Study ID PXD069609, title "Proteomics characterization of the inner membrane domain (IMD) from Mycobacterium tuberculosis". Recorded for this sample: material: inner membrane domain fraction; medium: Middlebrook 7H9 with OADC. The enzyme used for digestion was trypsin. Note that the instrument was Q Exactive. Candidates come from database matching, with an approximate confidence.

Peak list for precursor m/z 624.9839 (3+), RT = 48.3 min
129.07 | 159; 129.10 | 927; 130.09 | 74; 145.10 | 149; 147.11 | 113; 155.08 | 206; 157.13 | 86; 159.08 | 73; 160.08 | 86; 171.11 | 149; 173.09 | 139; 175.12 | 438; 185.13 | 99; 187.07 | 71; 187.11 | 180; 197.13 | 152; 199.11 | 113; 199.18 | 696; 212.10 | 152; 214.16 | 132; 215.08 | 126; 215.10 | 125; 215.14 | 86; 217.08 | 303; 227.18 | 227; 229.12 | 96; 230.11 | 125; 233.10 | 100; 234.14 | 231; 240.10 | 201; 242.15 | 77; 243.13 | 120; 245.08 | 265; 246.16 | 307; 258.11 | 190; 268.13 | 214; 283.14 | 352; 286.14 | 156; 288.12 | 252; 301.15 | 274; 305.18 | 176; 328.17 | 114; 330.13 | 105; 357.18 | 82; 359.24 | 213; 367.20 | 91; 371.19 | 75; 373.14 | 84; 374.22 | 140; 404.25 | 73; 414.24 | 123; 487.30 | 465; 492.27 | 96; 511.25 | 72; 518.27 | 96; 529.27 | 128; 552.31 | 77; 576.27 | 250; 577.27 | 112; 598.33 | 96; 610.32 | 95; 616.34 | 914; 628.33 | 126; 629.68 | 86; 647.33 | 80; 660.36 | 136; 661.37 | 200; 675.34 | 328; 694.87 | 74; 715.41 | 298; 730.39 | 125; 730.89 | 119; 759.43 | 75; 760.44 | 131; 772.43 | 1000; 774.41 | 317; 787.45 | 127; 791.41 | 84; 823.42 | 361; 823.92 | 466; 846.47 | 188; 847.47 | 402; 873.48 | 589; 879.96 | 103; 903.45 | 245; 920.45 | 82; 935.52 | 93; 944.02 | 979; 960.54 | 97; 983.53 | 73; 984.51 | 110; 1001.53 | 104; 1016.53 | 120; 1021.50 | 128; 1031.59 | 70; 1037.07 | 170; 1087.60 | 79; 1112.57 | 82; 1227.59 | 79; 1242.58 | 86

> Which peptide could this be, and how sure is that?
ATQIDVDEQTGVEQLAR
Estimated probability: 0.99
Also possible: none close

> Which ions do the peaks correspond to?
772.43 (y7); 616.34 (y5); 873.48 (y8); 487.30 (y4); 175.12 (y1); 283.14 (b3-H2O); 246.16 (y2); 715.41 (y6); 301.15 (b3); 268.13 (internal GVE-H2O); 359.24 (y3); 155.08 (b2-H2O); 286.14 (internal GVE); 145.10 (a2); 173.09 (b2); 529.27 (b5); 628.33 (b6); 414.24 (b4); 984.51 (y9-NH3); 330.13 (internal DVD); 1001.53 (y9); 492.27 (y9-H2O++); 598.33 (y5-H2O); 610.32 (b6-H2O); 373.14 (internal DEQ); 1112.57 (y10-H2O); 357.18 (internal QID); 1227.59 (y11-H2O); 371.19 (internal EQL); 983.53 (y9-H2O); 511.25 (b5-H2O)
Probable co-eluting peptide: MTLEVVSDAAGR, charge 2, m/z 624.82; its peaks: 233.10 (b2); 374.22 (y4); 576.27 (y6); 675.34 (y7); 774.41 (y8); 903.45 (y9); 1016.53 (y10)